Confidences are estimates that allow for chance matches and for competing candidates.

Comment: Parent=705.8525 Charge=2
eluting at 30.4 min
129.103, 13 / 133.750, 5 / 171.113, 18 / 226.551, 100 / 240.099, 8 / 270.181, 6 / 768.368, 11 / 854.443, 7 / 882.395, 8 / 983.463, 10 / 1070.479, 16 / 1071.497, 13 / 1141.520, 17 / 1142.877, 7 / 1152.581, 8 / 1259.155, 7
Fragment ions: 171.11 (b2+), 270.18 (b3+), 768.37 (y7+), 882.40 (y8+), 983.46 (y9+), 1070.48 (y10+), 1141.52 (y11+)
Sequence: IGVASTNNGFSSTR
How sure: 0.90
Calculated monoisotopic mass: 1409.6899 Da
Bonds covered: 6 of 13
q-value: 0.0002
Stretches of unproven order: I1-G2, N8-R14

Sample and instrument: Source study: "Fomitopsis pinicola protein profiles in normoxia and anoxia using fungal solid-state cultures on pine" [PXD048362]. The material is from Fomitopsis pinicola. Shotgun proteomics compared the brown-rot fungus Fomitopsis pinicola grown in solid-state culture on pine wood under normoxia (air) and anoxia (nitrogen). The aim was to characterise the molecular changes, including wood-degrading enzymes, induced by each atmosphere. Cleaved with trypsin. Spectra from Orbitrap Exploris 480.